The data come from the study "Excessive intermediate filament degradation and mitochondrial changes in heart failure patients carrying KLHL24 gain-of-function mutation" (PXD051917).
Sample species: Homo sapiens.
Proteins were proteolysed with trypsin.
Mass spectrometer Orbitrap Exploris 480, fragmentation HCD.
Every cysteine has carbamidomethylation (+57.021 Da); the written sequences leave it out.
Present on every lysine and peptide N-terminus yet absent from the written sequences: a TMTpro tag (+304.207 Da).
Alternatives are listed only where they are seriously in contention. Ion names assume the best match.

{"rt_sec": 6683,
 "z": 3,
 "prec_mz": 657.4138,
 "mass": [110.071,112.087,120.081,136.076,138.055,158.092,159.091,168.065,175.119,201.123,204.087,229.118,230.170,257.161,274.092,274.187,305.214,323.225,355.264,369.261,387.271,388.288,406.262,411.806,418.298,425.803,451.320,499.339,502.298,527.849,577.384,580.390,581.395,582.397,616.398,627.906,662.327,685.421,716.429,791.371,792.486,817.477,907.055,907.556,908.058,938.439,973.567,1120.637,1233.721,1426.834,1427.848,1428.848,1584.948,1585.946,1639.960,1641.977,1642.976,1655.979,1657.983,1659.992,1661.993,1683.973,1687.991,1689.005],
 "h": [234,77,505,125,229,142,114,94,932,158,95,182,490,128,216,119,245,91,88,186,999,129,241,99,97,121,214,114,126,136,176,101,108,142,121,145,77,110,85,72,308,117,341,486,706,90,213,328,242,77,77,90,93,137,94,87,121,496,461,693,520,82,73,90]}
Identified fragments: y1 175.119 | y2 274.187 | y3 387.271 | y4 502.298 | y6 716.429 | y7 817.477 | y9 973.567 | y10 1120.637 | y11 1233.721 | b1++ 369.261 | b2++ 425.803 | b3++ 499.339 | b4++ 527.849 | b5++ 577.384 | b6++ 627.906 | b9++ 792.486 | y1-NH3 158.092 | y2-NH3 257.161 | R-NH3 immonium 112.087 | F immonium 120.081 | cleaved tag 305.214
Top candidate: KIFGVTTLDIVR - confident
Calculated mass: 1969.2221 Da; Mass error: -1.3 ppm; Protein match: Malate dehydrogenase, mitochondrial (MDH2, P40926); Protein positions: 165-176; Organism: Homo sapiens; Peptide ends: one end was not made by the enzyme; Residues whose order the peaks leave open: T7-L8